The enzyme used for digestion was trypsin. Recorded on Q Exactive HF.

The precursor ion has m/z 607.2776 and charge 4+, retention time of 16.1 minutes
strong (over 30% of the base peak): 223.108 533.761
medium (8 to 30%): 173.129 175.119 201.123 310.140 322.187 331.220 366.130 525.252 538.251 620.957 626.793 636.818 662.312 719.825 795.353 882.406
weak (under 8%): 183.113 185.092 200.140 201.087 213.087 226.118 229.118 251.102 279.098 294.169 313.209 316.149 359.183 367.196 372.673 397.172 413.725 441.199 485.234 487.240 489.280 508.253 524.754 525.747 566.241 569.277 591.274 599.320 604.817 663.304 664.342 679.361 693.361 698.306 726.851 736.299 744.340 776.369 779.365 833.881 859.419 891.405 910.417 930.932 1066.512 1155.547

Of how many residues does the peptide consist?
It has 22 residues.

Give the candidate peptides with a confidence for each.
* SYDISPPDLDAADPNSAHNDRR [very high]

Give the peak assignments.
533.761	y9++
223.108	a2
366.130	b3
719.825	y13++
662.312	y12++
310.140	int. PPD
175.119	y1
620.957	y17+++
201.123	int. IS
882.406	y16++
525.252	y9-NH3++
626.793	y11++
331.220	y2
538.251	a5
173.129	int. IS-CO
251.102	b2
316.149	int. DIS
213.087	int. PD
776.369	y14++
591.274	y10++
185.092	int. SP
833.881	y15++
397.172	int. SPPD
229.118	int. DI
524.754	y9-H2O++
566.241	b5
663.304	b6
279.098	int. YD
1066.512	y9
441.199	int. PDLD
183.113	int. IS-H2O
485.234	y8++
313.209	y2-H2O
930.932	y17++

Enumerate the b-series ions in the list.
b2, b3, b5 and b6.

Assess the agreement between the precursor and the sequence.
-3.4 ppm, based on a calculated m/z of 607.2796.

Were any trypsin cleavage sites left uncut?
n = 1; after R21.

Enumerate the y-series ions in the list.
y1, y2, y8, y9, y10, y11, y12, y13, y14, y15, y16 and y17.